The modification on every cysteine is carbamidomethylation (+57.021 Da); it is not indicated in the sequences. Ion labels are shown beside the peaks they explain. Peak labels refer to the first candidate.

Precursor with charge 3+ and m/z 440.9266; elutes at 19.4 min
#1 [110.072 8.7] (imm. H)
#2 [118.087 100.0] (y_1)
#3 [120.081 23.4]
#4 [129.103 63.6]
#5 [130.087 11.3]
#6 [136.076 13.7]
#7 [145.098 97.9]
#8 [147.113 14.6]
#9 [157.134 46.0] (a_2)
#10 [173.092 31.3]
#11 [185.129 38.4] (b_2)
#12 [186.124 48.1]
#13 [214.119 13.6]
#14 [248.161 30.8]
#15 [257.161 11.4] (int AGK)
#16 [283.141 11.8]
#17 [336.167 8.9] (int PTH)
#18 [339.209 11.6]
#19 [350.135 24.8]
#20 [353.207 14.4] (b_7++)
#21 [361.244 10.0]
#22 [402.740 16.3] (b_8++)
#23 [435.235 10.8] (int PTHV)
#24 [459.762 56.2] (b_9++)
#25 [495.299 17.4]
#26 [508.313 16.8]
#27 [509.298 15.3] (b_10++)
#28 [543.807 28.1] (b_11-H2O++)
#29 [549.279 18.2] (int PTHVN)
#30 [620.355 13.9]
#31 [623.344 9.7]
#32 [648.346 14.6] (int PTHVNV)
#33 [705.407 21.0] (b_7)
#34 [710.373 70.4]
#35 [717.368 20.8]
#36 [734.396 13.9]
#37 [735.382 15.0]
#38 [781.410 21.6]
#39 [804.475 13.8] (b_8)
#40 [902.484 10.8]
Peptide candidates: {"LAGKPTHVNVSVV": "99%"}
Chemical formula: C59H101N17O17 | Calculated monoisotopic mass: 1319.7561 Da | Share of listed intensity explained: 41% | From protein: Isoform 1 of Immunoglobulin heavy constant alpha 1 (IGHA1, P01876-1) | Location: 332-344 | Observed mass: 1319.758 Da | Termini: one end was not made by the enzyme | Order not fixed by the main ion series: L1-A2, G3-H7, S11-V12

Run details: Species: Homo sapiens. Protease for the digest: trypsin. Spectrometer: Q Exactive HF.